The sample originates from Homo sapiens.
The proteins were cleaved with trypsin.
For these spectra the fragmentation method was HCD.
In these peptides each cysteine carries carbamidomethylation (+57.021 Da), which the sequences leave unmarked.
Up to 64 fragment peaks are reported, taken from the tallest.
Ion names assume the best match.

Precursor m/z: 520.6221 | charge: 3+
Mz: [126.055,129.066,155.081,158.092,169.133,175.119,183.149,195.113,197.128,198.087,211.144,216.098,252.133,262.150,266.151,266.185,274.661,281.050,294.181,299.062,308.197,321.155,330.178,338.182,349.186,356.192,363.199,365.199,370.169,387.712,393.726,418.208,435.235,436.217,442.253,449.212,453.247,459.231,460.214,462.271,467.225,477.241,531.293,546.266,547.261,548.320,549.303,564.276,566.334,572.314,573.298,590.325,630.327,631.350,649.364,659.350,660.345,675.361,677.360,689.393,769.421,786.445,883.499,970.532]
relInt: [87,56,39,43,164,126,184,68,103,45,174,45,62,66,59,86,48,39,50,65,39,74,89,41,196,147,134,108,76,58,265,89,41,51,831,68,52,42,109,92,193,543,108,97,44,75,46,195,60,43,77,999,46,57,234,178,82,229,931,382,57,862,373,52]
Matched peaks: int PG 155.081 | y1-NH3 158.092 | int PV-CO 169.133 | y1 175.119 | a2 183.149 | int PP 195.113 | int PV 197.128 | int SQ-H2O 198.087 | b2 211.144 | int SQ 216.098 | int PPG 252.133 | y2 262.150 | int PPV 294.181 | b3 308.197 | int PPPG 349.186 | y3 363.199 | int PGSQ 370.169 | y7 2+ 393.726 | int PPPGS 436.217 | y8 2+ 442.253 | y4-H2O 459.231 | y4-NH3 460.214 | b5 462.271 | int PPGSQ 467.225 | y4 477.241 | b6-H2O 531.293 | b6 549.303 | int PPPGSQ 564.276 | y5-H2O 572.314 | y5-NH3 573.298 | y5 590.325 | a7 649.364 | b7-H2O 659.350 | y13 2+ 675.361 | b7 677.360 | y6 689.393 | y7-NH3 769.421 | y7 786.445 | y8 883.499 | b10 970.532
Ranking:
1. IPPPGSQPPVLNTSR	high
Modifications: none
Formula: C69H114N20O21
Mass error: -1.5 ppm
Share of listed intensity explained: 84%
Bonds covered: 12 of 14
From protein: Protein PRRC2B (PRRC2B, Q5JSZ5)
Residues: 2112-2126